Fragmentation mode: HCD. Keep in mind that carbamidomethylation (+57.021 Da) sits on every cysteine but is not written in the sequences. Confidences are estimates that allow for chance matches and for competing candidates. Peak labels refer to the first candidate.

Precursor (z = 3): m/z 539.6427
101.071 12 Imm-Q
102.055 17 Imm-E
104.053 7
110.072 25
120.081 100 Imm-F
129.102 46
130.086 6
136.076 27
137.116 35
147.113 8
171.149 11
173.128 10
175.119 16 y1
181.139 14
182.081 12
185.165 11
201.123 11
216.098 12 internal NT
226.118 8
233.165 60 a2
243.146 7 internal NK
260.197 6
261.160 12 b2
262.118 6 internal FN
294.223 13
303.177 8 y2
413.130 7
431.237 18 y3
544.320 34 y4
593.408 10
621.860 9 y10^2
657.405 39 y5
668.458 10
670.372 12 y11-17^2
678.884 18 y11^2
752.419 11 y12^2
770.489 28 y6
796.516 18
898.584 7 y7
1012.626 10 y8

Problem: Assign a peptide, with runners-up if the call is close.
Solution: LFNTENKLLLQQR
Estimated confidence: 0.99

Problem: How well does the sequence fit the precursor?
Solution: The m/z should be 539.6421 in theory, so the error is +1.0 ppm.